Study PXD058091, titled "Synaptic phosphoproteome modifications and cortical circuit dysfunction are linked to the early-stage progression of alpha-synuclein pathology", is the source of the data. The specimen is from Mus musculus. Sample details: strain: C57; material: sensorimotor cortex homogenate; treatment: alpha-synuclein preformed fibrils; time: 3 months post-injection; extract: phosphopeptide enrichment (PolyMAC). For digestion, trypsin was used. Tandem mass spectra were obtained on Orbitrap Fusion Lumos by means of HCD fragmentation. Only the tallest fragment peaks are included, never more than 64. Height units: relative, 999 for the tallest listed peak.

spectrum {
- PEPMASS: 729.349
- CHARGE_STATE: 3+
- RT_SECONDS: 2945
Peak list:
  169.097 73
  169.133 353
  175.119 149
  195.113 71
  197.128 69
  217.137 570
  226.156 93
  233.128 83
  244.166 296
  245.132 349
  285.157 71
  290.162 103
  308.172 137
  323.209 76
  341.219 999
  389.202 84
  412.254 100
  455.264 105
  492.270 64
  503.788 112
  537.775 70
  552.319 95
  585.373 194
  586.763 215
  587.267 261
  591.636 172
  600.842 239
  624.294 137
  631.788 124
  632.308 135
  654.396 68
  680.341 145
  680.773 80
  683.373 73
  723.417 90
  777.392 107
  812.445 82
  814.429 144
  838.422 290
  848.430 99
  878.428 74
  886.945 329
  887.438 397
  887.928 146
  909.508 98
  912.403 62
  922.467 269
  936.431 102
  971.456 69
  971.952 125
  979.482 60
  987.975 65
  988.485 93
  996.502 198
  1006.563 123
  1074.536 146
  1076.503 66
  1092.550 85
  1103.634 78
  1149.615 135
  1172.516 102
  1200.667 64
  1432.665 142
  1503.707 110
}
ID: IMAPPERDLS[Phospho]PSEGDVAPPK (prob. 90%)
Elemental formula: C91H149N24O34PS | Calculated mass: 2185.0126 Da | Matched intensity: 51% | Backbone bonds with an ion: 7 of 19 | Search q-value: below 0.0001 | Protein: Capping protein inhibiting regulator of actin like (Cracdl, E9Q3M9) | Species: Mus musculus | Precursor neutral mass: 2185.025 Da | Residues whose order the peaks leave open: I1-M2, P4-S10, P11-E13, G14-V16, P19-K20
Labelled peaks: y3 = 341.219 | a2 = 217.137 | b2 = 245.132 | y17-H3PO4^2 = 886.945 | y2 = 244.166 | y16-H3PO4^2 = 838.422 | y18-H3PO4^2 = 922.467 | b10-H2O^2 isotope = 587.267 | b10-H2O^2 = 586.763 | y10 = 996.502 | y17^3 = 624.294 | y18^2 isotope = 971.952 | b10-H2O = 1172.516 | y4 = 412.254 | y2-H2O = 226.156 | y19-H3PO4^2 isotope = 988.485 | b10-H3PO4 = 1092.550 | y3-H2O = 323.209 | internal AP = 169.097 | y7 = 683.373 | internal PP = 195.113 | y18^2 = 971.456 | y19-H3PO4^2 = 987.975 | b5-H2O = 492.270 | y10-NH3 = 979.482